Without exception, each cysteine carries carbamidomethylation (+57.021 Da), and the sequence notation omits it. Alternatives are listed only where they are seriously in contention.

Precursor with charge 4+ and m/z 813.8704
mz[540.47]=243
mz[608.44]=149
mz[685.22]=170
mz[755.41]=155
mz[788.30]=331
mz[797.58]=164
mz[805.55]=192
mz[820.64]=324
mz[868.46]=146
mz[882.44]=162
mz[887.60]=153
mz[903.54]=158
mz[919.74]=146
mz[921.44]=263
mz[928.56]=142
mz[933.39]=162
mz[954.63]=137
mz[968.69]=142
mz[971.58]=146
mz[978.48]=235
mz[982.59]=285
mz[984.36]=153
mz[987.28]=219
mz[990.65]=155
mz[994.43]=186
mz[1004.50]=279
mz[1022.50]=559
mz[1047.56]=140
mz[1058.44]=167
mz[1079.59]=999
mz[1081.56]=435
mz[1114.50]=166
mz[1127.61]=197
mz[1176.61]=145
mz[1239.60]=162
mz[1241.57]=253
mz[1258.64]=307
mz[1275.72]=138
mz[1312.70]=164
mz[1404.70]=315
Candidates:
- EIDRDEYTPGVEPQPTWCPGCGDFSVLK	probable
Mods: only the fixed ones | Monoisotopic mass: 3251.4540 Da | Precursor mass error: -0.5 ppm | Share of listed intensity explained: 42% | Backbone bonds with an ion: 9 of 27 | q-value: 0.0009
Labelled peaks:
* 982.59 = y9
* 1079.59 = y10 +P
* 540.47 = y10^2
* 1239.60 = y11 +C
* 1312.70 = y23^2
* 921.44 = b7
* 1022.50 = b8 +T
* 1176.61 = b10 +PG
* 1275.72 = b11 +V
* 1404.70 = b12 +E
* 1258.64 = b11-NH3
* 1004.50 = b8-H2O or y26^3

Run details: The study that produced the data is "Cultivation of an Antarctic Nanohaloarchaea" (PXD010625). Conditions of this sample: run type: fraction series; organism: Candidatus Nanohaloarchaeum antarcticus with Halorubrum lacusprofundi (enrichment co-culture); material: cells (whole cell protein extract); extract: SDS-PAGE gel slice, in-gel trypsin digest; fraction: gel slice below 52 kDa. Digest: trypsin. Instrument = Orbitrap Fusion Lumos. Expect fragment mass errors of up to 0.5 m/z.